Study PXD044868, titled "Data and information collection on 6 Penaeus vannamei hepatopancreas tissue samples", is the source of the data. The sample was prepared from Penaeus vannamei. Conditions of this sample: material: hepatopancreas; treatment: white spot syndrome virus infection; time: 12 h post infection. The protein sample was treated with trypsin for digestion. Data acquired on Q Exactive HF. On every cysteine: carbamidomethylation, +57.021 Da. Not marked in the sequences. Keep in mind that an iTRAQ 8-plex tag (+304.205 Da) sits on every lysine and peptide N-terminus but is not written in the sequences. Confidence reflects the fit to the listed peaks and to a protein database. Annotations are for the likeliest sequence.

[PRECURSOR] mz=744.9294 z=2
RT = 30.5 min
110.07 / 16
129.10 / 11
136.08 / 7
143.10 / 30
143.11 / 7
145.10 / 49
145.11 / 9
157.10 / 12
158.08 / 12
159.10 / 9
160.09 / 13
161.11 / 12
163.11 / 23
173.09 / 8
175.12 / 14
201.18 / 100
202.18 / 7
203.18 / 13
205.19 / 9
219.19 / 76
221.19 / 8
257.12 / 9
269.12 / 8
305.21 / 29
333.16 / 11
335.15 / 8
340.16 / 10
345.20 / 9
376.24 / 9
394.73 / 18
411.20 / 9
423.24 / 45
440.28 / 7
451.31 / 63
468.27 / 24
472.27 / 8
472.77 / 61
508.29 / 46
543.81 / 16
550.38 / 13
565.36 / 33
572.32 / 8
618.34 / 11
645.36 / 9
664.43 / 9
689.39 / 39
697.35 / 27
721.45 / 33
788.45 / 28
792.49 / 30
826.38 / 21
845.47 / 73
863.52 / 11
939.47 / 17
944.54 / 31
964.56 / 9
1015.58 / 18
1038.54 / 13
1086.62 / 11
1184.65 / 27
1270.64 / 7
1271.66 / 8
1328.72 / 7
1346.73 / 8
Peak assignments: [(451.31, "y1"), (550.38, "y2"), (468.27, "b1"), (697.35, "b3"), (826.38, "b4"), (939.47, "b5"), (1038.54, "b6"), (440.28, "a1"), (136.08, "Imm-Y"), (305.21, "whole tag")]
Plausible peptides:
1. YNDELVK | 90%
Mods: only the fixed ones; Chemical formula: C53[13C]14H109N15[15N]2O20; Precursor error: -0.2 ppm; Intensity explained: 17%; Backbone bonds with an ion: 5 of 6; From protein: Putative tetratricopeptide repeat domain 11 protein (C7M84_009947, A0A423T5C3); Position in protein: 21-27; Taxon: Penaeus vannamei; Measured neutral mass: 1487.844 Da; Order not fixed by the main ion series: N2-D3